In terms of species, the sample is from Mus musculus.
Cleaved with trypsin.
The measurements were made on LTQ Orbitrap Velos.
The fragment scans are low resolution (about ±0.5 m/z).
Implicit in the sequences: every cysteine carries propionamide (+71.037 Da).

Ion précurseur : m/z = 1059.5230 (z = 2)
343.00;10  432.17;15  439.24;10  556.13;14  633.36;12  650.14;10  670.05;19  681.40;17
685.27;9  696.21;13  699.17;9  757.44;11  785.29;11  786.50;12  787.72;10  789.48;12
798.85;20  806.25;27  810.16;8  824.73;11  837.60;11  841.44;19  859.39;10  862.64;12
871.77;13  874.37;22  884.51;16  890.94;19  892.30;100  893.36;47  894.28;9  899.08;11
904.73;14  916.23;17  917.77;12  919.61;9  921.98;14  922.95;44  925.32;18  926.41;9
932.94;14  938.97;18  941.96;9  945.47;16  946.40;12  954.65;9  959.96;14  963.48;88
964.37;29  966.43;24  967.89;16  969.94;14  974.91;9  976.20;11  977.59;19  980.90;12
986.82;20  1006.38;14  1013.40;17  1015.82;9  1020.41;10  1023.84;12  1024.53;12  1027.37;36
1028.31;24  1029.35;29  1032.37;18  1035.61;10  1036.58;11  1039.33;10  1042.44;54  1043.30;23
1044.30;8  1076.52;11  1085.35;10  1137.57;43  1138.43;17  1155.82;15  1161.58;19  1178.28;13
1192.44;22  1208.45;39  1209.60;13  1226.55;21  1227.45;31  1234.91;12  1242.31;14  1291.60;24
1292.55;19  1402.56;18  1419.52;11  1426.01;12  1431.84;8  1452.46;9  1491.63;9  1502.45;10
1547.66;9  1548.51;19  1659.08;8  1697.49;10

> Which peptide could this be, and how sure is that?
SPVSAEGAQGGTIAPM(+15.99)TGTIEK (almost certain)

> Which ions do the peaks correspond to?
892.30 = y8 | 963.48 = y9 +A | 1076.52 = y10 +I | 1291.60 = y13 +GGT | 1547.66 = y16 +GAQ | 699.17 = b8 | 884.51 = b10 +QG | 1042.44 = b12 +GT | 1226.55 = b14 +IA | 945.47 = y9-18 | 1137.57 = b13-18 | 874.37 = y8-18 or y18^2+ | 893.36 = y8 M+1 | 964.37 = y9 M+1 | 1043.30 = b12 M+1 | 1138.43 = b13-18 M+1 | 1292.55 = y13 M+1

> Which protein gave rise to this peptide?
Methylcrotonoyl-CoA carboxylase subunit alpha, mitochondrial (Mccc1, Q99MR8), residues 634 to 655.

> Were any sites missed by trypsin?
It has none.